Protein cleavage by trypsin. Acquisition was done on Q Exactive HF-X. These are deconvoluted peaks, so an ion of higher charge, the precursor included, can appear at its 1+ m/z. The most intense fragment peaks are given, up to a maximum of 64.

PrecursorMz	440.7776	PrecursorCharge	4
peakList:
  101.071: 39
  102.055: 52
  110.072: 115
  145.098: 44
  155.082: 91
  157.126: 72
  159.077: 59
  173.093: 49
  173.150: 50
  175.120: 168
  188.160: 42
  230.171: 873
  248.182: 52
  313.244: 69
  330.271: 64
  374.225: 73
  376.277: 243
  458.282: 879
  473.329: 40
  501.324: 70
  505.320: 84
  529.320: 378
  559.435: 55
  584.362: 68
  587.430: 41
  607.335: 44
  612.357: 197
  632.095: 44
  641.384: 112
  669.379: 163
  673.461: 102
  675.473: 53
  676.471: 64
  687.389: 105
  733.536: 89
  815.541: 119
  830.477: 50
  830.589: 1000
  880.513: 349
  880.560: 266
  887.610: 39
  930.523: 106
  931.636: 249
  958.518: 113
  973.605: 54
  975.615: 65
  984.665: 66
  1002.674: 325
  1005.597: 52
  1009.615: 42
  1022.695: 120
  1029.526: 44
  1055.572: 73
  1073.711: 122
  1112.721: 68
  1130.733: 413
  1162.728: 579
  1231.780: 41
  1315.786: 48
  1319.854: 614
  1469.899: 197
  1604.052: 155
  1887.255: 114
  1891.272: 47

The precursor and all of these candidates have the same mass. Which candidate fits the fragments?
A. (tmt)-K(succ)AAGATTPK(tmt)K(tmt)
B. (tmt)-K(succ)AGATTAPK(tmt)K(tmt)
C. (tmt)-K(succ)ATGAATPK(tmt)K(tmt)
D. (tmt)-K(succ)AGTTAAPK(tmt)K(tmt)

The answer is (tmt)-K(succ)ATGAATPK(tmt)K(tmt), option C. Matched b and y ions: 8 for A, 8 for B, 11 for C and 9 for D.

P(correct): 90%
Fragment ions: internal-AT-CO = 145.098, internal-AT-H2O = 155.082, internal-TG = 159.077, internal-AT = 173.093, intact tag = 230.171, y1 = 376.277, b1 = 458.282, a2 = 501.324, b2 = 529.320, b3-H2O = 612.357, b4-H2O = 669.379, b4 = 687.389, y2 = 733.536, y3 = 830.589, y4 = 931.636, y5-H2O = 984.665, y5 = 1002.674, y6 = 1073.711, y7-H2O = 1112.721, y7 = 1130.733, y8 = 1231.780